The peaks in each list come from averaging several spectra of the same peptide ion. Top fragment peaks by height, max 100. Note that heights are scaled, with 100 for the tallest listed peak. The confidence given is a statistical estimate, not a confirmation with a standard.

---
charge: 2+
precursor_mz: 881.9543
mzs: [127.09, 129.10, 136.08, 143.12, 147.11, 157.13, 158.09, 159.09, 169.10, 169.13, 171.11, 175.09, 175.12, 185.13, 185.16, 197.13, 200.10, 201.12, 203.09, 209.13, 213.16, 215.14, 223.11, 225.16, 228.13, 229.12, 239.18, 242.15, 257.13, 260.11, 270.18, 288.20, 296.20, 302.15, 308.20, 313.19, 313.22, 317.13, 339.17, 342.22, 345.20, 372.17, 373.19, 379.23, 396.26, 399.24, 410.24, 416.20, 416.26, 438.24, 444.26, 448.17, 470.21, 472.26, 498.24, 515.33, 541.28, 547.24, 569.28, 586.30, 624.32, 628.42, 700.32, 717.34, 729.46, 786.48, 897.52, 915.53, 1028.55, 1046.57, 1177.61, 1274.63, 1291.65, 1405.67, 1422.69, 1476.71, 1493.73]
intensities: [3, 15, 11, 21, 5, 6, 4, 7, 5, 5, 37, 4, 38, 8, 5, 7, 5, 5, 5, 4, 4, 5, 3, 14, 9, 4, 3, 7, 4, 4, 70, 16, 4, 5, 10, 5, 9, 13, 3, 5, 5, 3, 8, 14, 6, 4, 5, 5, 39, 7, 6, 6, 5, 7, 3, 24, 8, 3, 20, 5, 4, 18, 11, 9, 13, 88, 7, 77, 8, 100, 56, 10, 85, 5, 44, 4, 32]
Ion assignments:
| m/z | ion |
|---|---|
| 175.12 | y1 |
| 288.20 | y2 |
| 416.26 | y3 |
| 515.33 | y4 |
| 628.42 | y5 |
| 729.46 | y6 |
| 786.48 | y7 |
| 915.53 | y8 |
| 1046.57 | y9 |
| 1177.61 | y10 |
| 1291.65 | y11 |
| 1422.69 | y12 |
| 1493.73 | y13 |
| 171.11 | b2 |
| 270.18 | b3 |
| 472.26 | b5 |
| 586.30 | b6 |
| 717.34 | b7 |
| 158.09 | y1-NH3 |
| 399.24 | y3-NH3 |
| 897.52 | y8-H2O |
| 1028.55 | y9-H2O |
| 1274.63 | y11-NH3 |
| 1405.67 | y12-NH3 |
| 1476.71 | y13-NH3 |
| 569.28 | b6-NH3 |
| 700.32 | b7-NH3 |
| 143.12 | a2 |
| 444.26 | a5 |
| 175.09 | internal-AM-CO |
| 185.16 | internal-LV-CO |
| 197.13 | internal-TL-H2O |
| 203.09 | internal-AM |
| 213.16 | internal-LV |
| 215.14 | internal-TL |
| 228.13 | internal-VQ |
| 242.15 | internal-QI |
| 302.15 | internal-VAM |
| 317.13 | internal-AMN |
| 416.20 | internal-VAMN |
| 448.17 | internal-AMNM |
Top hit: GLVAMNMMEGTLVQIR (0.99)
PTMs: none | Matched intensity: 81% | Bond coverage: 14 of 15 | Source protein: Fumarate reductase flavoprotein subunit (frdA, P00363) | Protein's organism: Escherichia coli

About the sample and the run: The specimen is from Escherichia coli. Fragmentation was carried out by HCD.